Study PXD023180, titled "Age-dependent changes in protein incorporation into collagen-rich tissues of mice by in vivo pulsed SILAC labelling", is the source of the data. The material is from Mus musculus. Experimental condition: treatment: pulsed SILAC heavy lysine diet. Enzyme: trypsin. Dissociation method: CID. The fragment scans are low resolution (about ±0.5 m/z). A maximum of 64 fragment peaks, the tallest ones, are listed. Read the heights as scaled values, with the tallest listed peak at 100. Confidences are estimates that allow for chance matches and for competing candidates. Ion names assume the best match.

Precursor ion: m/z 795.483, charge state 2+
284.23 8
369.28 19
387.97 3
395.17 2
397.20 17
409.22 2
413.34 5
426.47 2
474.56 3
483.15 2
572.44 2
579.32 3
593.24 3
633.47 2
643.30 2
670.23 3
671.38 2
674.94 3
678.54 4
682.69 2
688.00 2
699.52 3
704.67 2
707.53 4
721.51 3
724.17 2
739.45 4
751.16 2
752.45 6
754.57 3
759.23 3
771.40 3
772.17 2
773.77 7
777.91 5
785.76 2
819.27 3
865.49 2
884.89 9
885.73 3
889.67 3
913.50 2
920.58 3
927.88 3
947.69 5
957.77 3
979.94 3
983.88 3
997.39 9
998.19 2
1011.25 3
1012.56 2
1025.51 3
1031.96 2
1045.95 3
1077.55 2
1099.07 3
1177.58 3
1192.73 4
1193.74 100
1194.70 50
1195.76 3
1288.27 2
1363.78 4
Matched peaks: 284.23 is b3; 369.28 is a4; 395.17 is y3-H2O; 397.20 is b4; 413.34 is y3; 670.23 is y5; 678.54 is a7; 771.40 is y6; 884.89 is y7; 885.73 is y7 iso1; 920.58 is b9; 997.39 is y8; 1177.58 is b11; 1193.74 is y10; 1194.70 is y10 iso1; 1363.78 is y12
ID: ILGIPVIITEQYPK[+6.0201], 99%
Elemental formula: C70[13C]6H126N16O20
Calculated mass: 1588.9536 Da
Matched intensity: 63%
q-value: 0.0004
From protein: Isochorismatase domain-containing protein 1 (Isoc1, Q91V64)
Position in protein: 148-161
Neutral mass: 1588.951 Da
Order not shown by the fragments: P5-V6, E10-Q11, Y12-K14